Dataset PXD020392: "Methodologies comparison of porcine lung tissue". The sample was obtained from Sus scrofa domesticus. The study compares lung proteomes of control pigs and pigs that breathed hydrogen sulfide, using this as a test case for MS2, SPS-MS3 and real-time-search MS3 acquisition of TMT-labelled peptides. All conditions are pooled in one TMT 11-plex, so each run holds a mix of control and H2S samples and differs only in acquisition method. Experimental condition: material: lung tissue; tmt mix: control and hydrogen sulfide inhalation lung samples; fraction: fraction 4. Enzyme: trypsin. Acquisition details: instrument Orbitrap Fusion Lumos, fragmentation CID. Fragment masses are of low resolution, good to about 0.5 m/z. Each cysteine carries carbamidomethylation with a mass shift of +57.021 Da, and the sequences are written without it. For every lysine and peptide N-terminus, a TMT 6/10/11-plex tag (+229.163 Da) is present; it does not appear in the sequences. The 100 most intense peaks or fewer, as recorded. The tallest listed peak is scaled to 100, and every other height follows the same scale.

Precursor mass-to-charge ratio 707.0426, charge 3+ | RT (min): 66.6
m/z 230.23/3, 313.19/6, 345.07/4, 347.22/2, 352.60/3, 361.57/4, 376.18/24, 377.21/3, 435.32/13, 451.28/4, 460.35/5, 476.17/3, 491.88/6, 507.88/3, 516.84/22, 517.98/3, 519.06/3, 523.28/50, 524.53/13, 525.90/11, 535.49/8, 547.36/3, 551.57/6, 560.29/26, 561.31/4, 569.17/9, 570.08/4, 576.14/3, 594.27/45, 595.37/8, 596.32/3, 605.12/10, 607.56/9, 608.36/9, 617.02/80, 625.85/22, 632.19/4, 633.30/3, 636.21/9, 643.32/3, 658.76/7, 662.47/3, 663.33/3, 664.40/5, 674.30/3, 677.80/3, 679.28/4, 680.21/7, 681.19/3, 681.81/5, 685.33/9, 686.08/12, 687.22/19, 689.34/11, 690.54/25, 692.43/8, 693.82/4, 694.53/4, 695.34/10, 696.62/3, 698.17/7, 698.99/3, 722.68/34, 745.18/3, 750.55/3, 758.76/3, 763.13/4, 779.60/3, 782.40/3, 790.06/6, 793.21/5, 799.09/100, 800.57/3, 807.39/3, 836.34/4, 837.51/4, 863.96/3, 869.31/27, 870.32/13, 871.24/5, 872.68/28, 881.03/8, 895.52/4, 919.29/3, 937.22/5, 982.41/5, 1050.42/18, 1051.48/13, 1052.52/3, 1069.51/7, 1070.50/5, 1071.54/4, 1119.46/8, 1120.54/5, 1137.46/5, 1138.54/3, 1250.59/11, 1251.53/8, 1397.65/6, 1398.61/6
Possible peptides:
1) DPYSGSTISLFQAM[+15.9949]K (prob. 99%)
Mods: oxidation on M14 | Elemental formula: C89[13C]8H153N19[15N]2O29S | Calculated mass: 2118.1073 Da | Mass error: -0.6 ppm | Backbone bonds with an ion: 11 of 14 | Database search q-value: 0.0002 | Neutral mass: 2118.106 Da
Interpreted peaks:
376.18  y1
523.28  y2
594.27  y3
869.31  y5
435.32  y5++
982.41  y6
1069.51  y7
535.49  y7++
686.08  y10++
345.07  b1
605.12  b3
836.34  b6
1050.42  b8
525.90  b8++
1137.46  b9
569.17  b9++
1250.59  b10
625.85  b10++
1397.65  b11
799.09  b13++
872.68  b14++
674.30  b4-H2O
516.84  b8-H2O++
1119.46  b9-H2O
560.29  b9-H2O++
617.02  b10-H2O++
690.54  b11-H2O++
377.21  y1 M+1
595.37  y3 M+1
870.32  y5 M+1
1051.48  b8 M+1
1070.50  y7 M+1
1120.54  b9-H2O M+1
1138.54  b9 M+1
1251.53  b10 M+1
1398.61  b11 M+1